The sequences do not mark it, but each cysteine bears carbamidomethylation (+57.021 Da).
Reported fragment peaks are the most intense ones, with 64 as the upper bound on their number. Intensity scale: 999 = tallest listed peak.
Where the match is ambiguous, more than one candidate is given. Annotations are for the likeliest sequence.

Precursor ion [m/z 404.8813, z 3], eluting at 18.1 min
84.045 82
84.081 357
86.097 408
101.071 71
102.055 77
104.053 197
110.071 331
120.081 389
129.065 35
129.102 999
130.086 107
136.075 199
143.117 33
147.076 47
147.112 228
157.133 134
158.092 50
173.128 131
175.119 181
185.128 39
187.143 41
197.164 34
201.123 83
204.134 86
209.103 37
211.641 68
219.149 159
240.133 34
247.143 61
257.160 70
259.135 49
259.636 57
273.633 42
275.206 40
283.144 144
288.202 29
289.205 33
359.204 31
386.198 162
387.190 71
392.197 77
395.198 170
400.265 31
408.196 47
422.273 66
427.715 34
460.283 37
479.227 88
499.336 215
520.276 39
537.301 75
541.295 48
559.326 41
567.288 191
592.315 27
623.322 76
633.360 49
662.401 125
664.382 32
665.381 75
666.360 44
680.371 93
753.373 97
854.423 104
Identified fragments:
m/z 147.112: y1 +K
m/z 275.206: y2 +K
m/z 422.273: y3 +F
m/z 211.641: y3++
m/z 537.301: y4 +D
m/z 753.373: y6 +SE
m/z 854.423: y7 +T
m/z 427.715: y7++
m/z 541.295: y9++ +KV
m/z 359.204: b3 +MKV
m/z 129.102: y1-H2O
m/z 130.086: y1-NH3
m/z 520.276: y4-NH3
m/z 84.045: immonium E-H2O
m/z 84.081: immonium K-NH3
m/z 102.055: immonium E
m/z 104.053: immonium M
m/z 120.081: immonium F
Best match: MKVTSEDFKK
How sure: near certain, 99%
Theoretical neutral mass: 1211.6220 Da; Error: +0.1 ppm; Intensity explained: 42%; Bonds covered: 7 of 9; From protein: AAA+ ATPase domain-containing protein (A0A7M7LJG5); Location: 412-421; Taxon: Nasonia vitripennis

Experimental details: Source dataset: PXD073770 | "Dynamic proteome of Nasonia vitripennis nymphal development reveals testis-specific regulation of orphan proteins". Species of origin: Nasonia vitripennis. Proteins were proteolysed with trypsin. Acquisition instrument: Q Exactive HF.